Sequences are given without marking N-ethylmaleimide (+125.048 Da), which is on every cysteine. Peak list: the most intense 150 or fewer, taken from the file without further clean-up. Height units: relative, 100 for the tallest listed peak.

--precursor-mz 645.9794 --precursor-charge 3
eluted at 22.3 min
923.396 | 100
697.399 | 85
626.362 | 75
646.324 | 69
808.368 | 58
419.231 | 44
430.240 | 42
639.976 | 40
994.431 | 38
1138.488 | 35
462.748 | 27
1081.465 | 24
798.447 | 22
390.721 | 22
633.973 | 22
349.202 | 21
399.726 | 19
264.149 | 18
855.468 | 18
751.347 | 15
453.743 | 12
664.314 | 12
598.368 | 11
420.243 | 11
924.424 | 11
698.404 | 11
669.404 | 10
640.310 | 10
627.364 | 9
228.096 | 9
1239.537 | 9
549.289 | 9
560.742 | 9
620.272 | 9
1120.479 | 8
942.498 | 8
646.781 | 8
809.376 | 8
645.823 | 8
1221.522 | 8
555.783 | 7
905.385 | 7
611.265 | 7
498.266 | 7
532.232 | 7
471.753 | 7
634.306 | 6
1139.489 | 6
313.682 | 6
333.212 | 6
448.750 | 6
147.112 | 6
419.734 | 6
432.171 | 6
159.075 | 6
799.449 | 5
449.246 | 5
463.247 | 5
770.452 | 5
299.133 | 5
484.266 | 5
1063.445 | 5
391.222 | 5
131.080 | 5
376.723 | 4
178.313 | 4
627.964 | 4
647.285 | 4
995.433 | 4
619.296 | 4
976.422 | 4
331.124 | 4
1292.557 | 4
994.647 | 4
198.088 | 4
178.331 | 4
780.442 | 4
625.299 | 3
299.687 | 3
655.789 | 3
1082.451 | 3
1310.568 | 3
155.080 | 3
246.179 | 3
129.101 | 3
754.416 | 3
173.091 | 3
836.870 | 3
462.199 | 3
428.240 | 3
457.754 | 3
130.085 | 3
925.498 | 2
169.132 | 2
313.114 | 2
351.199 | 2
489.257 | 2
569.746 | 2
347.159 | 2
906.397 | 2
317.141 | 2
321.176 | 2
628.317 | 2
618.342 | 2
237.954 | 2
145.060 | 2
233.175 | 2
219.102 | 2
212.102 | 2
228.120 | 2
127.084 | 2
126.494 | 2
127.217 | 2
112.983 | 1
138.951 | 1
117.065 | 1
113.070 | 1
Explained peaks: 147.11 = y1, 246.18 = y2, 333.21 = y3, 420.24 = y4, 549.29 = y5, 664.31 = y6, 751.35 = y7, 808.37 = y8, 923.40 = y9, 462.20 = y9++, 994.43 = y10, 1081.47 = y11, 1138.49 = y12, 569.75 = y12++, 1239.54 = y13, 620.27 = y13++, 1310.57 = y14, 655.79 = y14++, 430.24 = b4, 264.15 = b5++, 626.36 = b6, 313.68 = b6++, 697.40 = b7, 349.20 = b7++, 798.45 = b8, 399.73 = b8++, 855.47 = b9, 428.24 = b9++, 942.50 = b10, 471.75 = b10++, 129.10 = y1-H2O, 130.09 = y1-NH3, 905.39 = y9-H2O, 976.42 = y10-H2O, 1063.45 = y11-H2O, 532.23 = y11-H2O++, 1120.48 = y12-H2O, 560.74 = y12-H2O++, 1221.52 = y13-H2O, 611.27 = y13-H2O++, 1292.56 = y14-H2O, 780.44 = b8-H2O, 390.72 = b8-H2O++, 419.23 = b9-H2O++, 462.75 = b10-H2O++, 498.27 = b11-H2O++, 555.78 = b12-H2O++, 836.87 = b18-H2O++, 598.37 = a6, 669.40 = a7, 770.45 = a8, 639.98 = parent-H2O+++, 117.07 = int. GS-CO, 131.08 = int. TG-CO, 145.06 = int. GS, 155.08 = int. TA-H2O, 159.08 = int. TG, 173.09 = int. TA, 331.12 = int. GSAD, 391.22 = b8-H2O++ 13C, 419.73 = b9-H2O++ 13C, 463.25 = b10-H2O++ 13C, 627.36 = b6 13C, 640.31 = parent-H2O+++ 13C, 698.40 = b7 13C, 799.45 = b8 13C, 809.38 = y8 13C, 995.43 = y10 13C, 1139.49 = y12 13C
Peptide call: RTTAPVATGSADGSDESSVK (very high, 99%)
Modified residues: none
Bond coverage: 16 of 19
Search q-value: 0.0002
Protein match: High-temperature-induced dauer-formation protein-domain containing protein (FGENESH: predicted gene_5.70, A0A0K3CA81)
Residues the ladder does not order: R1-A4

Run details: The study's record names Yarrowia lipolytica and Rhodotorula toruloides. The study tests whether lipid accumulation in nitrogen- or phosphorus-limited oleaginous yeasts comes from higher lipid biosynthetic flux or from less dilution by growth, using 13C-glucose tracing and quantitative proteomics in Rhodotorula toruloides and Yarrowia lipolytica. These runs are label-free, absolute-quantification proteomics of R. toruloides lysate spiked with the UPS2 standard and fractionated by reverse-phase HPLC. Conditions of this sample: strain: IFO0880; material: cells; method: label-free data-dependent acquisition, Orbitrap Fusion Lumos. The protease here was trypsin. The fragmentation method was HCD.